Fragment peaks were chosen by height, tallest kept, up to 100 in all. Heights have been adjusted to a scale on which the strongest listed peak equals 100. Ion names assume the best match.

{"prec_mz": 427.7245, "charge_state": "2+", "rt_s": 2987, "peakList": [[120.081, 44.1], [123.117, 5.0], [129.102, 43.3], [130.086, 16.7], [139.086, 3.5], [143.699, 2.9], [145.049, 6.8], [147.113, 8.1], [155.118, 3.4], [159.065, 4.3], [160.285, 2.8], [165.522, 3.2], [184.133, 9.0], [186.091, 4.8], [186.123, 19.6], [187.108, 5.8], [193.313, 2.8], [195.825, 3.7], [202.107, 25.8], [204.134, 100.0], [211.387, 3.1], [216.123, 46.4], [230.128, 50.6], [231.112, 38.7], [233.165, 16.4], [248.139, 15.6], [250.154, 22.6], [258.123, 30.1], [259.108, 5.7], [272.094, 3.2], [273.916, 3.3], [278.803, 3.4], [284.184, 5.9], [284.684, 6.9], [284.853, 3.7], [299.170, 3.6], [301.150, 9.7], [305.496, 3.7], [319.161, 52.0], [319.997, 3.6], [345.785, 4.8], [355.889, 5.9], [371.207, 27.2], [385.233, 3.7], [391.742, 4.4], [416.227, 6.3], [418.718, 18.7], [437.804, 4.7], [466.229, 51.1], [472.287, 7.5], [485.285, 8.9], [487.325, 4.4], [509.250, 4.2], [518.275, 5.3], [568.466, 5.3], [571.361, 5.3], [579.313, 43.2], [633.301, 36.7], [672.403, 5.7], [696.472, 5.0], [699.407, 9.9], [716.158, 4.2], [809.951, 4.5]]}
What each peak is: 204.134 = y2; 319.161 = y3; 466.229 = y4; 120.081 = immonium F; 129.102 = y1-H2O; 579.313 = y5; 633.301 = b5-H2O; 258.123 = b2-H2O; 371.207 = b3-H2O; 186.123 = y2-H2O; 418.718 = p-H2O²⁺; 130.086 = y1-NH3; 248.139 = a2; 301.150 = y3-H2O; 147.113 = y1; 187.108 = y2-NH3; 259.108 = b2-NH3; 518.275 = b4-H2O
Best match: QFLFDGK (99%)
Chemical formula: C41H59N9O11
Mass error: +1.2 ppm
Explained intensity: 58%
Cleavages seen: 5 of 6
Protein match: DUF2092 domain-containing protein (THSYN_31830, A0A2K8UIW4)
Protein positions: 98-104
Order not shown by the fragments: Q1-F2

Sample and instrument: The sample comes from Candidatus Thiodictyon syntrophicum str. Cad16. Recorded for this sample: strain: Cad16T; genome: GCA_002813775.1; material: cells from in situ dialysis bag culture; medium: autotrophic Pfennig's medium II; setting: Lake Cadagno chemocline, in situ. Peptides were produced with trypsin as the protease. Measured on Q Exactive (HCD).